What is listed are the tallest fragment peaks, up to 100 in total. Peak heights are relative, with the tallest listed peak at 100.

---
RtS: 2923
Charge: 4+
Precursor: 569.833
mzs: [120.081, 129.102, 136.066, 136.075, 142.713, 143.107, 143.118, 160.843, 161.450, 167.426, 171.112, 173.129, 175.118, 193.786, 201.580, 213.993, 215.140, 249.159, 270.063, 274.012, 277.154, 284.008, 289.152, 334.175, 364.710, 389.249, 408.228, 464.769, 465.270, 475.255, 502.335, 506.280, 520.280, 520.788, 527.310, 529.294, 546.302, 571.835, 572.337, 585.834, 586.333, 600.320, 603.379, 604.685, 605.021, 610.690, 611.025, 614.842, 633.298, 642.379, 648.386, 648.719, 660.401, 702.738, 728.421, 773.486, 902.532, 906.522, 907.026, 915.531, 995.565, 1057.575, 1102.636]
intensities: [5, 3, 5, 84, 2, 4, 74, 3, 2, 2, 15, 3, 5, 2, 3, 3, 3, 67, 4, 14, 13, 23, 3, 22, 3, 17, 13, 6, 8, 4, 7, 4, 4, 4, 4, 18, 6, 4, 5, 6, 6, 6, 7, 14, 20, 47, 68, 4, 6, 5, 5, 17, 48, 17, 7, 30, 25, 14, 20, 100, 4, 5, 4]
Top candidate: GLYIPARFQKSIELGTLTIR
Certainty: 99%
Bond coverage: 11 of 19
Residues whose order the peaks leave open: G1-L2, P5-K10, S11-I12, T18-I19
Assigned peaks: 175.118: y1 +R | 389.249: y3 +TI | 502.335: y4 +L | 603.379: y5 +T | 660.401: y6 +G | 773.486: y7 +L | 902.532: y8 +E | 1102.636: y10 +SI | 915.531: y16^2 | 610.690: y16^3 | 648.386: y17^3 +I | 702.738: y18^3 +Y | 171.112: b2 +GL | 334.175: b3 +Y | 906.522: y16-H2O^2 | 143.118: a2 | 215.140: internal TL | 249.159: internal LY-CO | 277.154: internal LY | 600.320: internal PARFQ | 728.421: internal PARFQK | 120.081: immonium F | 136.075: immonium Y | 611.025: y16^3 iso1 | 907.026: y16-H2O^2 iso1

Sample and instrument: Source species: Homo sapiens. The sample was digested using trypsin. Tandem mass spectra were obtained by HCD.